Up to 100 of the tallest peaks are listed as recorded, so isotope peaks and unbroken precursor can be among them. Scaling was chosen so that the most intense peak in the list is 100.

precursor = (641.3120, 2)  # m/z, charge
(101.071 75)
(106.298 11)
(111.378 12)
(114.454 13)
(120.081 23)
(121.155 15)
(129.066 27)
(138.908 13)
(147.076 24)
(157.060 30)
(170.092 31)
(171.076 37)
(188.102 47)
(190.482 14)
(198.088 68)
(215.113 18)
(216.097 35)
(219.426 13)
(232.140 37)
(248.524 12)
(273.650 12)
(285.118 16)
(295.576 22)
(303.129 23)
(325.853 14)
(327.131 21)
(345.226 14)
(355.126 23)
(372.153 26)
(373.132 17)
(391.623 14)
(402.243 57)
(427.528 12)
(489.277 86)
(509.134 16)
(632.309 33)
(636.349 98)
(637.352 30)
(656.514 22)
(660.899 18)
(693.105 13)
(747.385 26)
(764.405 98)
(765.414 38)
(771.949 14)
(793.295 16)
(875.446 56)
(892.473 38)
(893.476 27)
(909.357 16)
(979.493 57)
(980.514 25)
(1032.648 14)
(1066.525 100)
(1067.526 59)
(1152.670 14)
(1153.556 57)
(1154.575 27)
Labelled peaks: y2 232.14; y3 345.23; y4 402.24; y5 489.28; y6 636.35; y7 764.41; y9 979.49; y10 1066.53; y11 1153.56; b2 216.10; b3 303.13; y2-NH3 215.11; y7-NH3 747.39; b2-H2O 198.09; b3-H2O 285.12; b4-H2O 372.15; b4-NH3 373.13; a1 101.07; a2 188.10; p-H2O^2 632.31; immonium F 120.08; y6 M+1 637.35; y7 M+1 765.41; y10 M+1 1067.53
Rank 1: QSSSQQFSGIGR
ID confidence: 99%
Calculated monoisotopic mass: 1280.6109 Da
Error: -1.2 ppm
Matched intensity: 62%
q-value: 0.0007
Protein's organism: Homo sapiens

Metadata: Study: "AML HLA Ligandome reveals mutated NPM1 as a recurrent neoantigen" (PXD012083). The material is from Homo sapiens. Experimental condition: material: peripheral blood mononuclear cells; clinical group: acute myeloid leukemia; extract: HLA-bound peptides (immunoprecipitation). Enzyme field: none; sample not digested. Note that fragmentation was by HCD.